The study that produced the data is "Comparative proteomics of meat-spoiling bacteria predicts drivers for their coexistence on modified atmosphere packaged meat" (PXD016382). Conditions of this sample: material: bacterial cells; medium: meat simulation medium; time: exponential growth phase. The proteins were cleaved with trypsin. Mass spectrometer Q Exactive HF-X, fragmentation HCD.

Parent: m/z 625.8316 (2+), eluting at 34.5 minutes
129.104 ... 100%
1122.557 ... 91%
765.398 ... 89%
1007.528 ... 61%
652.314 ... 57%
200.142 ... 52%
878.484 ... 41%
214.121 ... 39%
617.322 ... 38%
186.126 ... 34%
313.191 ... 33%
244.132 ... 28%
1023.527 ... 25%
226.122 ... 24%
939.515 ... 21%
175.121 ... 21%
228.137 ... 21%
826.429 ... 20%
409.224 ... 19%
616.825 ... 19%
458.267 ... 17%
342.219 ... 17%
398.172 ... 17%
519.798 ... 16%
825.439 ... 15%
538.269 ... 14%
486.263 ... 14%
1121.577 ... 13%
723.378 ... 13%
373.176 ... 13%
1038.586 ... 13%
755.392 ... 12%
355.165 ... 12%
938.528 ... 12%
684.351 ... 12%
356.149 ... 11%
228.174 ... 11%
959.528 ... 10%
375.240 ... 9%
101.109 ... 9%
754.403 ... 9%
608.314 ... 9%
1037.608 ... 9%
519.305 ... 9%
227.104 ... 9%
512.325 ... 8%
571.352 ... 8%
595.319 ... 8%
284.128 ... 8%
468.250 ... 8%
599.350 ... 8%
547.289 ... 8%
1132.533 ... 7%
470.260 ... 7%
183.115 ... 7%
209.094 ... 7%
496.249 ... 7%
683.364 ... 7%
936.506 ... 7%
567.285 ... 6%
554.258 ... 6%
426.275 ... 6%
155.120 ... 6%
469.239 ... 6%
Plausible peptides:
- NLSNVQVM[Oxidation]TTK	very likely
Monoisotopic mass: 1249.6336 Da; Intensity explained: 24%; Backbone bonds with an ion: 4 of 10; Neutral mass: 1249.649 Da; Residues the ladder does not order: N1-L2, S3-V5, M8-K11
Ions assigned:
101.109 → immonium K
129.104 → y1-H2O
200.142 → a2
228.137 → b2
496.249 → y4
595.319 → y5
616.825 → parent-H2O^2
617.322 → parent-NH3^2
723.378 → y6
959.528 → y9-CH4SO
1023.527 → y9
Probable second peptide in the scan: NVVIAAHGNSLR, 2+, precursor 625.86. Ions: y1 175.121, b2 214.121, b3 313.191, y3 375.240, b4 426.275, y6 683.364, y7 754.403, y8 825.439, y9 938.528